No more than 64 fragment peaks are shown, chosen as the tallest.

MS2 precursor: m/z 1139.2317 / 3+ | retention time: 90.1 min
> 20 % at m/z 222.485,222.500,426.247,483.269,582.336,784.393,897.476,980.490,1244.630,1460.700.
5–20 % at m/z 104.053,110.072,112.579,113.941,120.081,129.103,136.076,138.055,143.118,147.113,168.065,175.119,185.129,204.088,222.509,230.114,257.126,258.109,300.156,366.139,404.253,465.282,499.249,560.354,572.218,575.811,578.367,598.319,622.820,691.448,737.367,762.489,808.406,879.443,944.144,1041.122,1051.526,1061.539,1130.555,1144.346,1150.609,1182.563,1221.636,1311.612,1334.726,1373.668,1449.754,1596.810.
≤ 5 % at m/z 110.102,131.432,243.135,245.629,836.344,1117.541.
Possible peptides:
#1 ILHTLLASGEDALDFTQESEPSYISDVGPPGR selected as M+1 (0.90)
PTMs: none
Molecular formula: C150H232N38O53
Share of listed intensity explained: 65%
Taxon: Homo sapiens
Observed mass: 3414.673 Da (M+1 peak)
Order not shown by the fragments: I1-T4, S8-D11, T16-E18, P21-Y23, S25-D26, P29-G31
Fragment matches: imm H = 110.072 | imm F = 120.081 | imm Y = 136.076 | y(1) = 175.119 | internal LA = 185.129 | internal TQ = 230.114 | internal QE = 258.109 | internal DAL = 300.156 | y(4) = 426.247 | b(4) = 465.282 | y(5) = 483.269 | b(5)-H2O = 560.354 | b(11)^2+ = 575.811 | b(5) = 578.367 | y(6) = 582.336 | y(12)^2+ = 622.820 | b(6) = 691.448 | b(7) = 762.489 | y(8) = 784.393 | y(9) = 897.476 | y(11)-NH3 = 1130.555 | b(11) = 1150.609 | b(12) = 1221.636 | y(12) = 1244.630 | b(13) = 1334.726 | y(13) = 1373.668 | b(14) = 1449.754 | y(14) = 1460.700 | b(15) = 1596.810

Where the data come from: The analysed material came from Homo sapiens. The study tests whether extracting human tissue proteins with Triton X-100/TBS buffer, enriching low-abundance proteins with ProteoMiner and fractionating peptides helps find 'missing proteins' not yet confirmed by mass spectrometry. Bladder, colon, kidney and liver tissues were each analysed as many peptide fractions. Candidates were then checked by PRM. Conditions of this sample: material: kidney tissue; method: LC-MS/MS, Q Exactive HF. The proteins underwent trypsin digestion. Spectra were acquired by HCD fragmentation.